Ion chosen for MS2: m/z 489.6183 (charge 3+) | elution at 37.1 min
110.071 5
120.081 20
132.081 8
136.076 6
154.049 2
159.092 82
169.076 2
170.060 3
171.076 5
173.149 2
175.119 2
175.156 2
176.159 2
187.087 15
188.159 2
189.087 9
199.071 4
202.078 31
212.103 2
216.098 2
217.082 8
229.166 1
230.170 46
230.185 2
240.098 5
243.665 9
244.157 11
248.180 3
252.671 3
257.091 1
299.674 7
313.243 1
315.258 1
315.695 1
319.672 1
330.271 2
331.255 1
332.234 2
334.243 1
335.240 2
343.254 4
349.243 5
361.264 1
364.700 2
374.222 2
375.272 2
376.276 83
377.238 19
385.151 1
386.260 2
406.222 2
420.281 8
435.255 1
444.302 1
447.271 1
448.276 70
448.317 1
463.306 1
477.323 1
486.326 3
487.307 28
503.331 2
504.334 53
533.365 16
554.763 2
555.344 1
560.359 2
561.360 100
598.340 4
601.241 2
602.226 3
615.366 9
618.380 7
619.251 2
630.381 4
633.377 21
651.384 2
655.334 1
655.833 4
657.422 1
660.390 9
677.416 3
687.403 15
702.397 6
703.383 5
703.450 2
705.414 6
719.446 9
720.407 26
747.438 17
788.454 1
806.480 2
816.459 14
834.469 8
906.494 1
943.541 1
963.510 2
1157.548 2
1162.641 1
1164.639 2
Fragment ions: {"376.276": "y1 +K[TMT6plex]", "504.334": "y2 +Q", "252.671": "y2^2+", "633.377": "y3 +Q[Deamidated]", "720.407": "y4 +S", "906.494": "y5 +W", "377.238": "b1 +[TMT6plex]-F", "448.276": "b2 +A", "561.360": "b3 +L", "747.438": "b4 +W", "834.469": "b5 +S", "963.510": "b6 +Q[Deamidated]", "486.326": "y2-H2O", "487.307": "y2-NH3", "244.157": "y2-NH3^2+", "615.366": "y3-H2O", "702.397": "y4-H2O", "703.383": "y4-NH3", "816.459": "b5-H2O", "349.243": "a1", "420.281": "a2", "533.365": "a3", "719.446": "a4", "806.480": "a5", "189.087": "internal SQ[Deamidated]-CO", "199.071": "internal SQ[Deamidated]-H2O", "217.082": "internal SQ[Deamidated]", "120.081": "Imm-F", "159.092": "Imm-W", "230.170": "intact tag"}
Top hit: [TMT6plex]-FALWSQ[Deamidated]QK[TMT6plex] - 99%
Modifications: a TMT 6/10/11-plex tag on the N-terminus, deamidation on Q6 and a TMT 6/10/11-plex tag on K8
Chemical formula: C64[13C]8H109N13[15N]2O17
Calculated monoisotopic mass: 1465.8335 Da
Precursor error: -0.3 ppm
Cleavages seen: 7 of 7
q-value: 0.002
Neutral mass: 1465.833 Da

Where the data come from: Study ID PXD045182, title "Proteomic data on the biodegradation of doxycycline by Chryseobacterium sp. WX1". The sample originates from Chryseobacterium sp. P567. The sample: strain: WX1; material: cells; time: 24 h; medium: doxycycline degradation medium. Proteins were digested with trypsin. Recorded with HCD fragmentation (instrument: Orbitrap Exploris 480).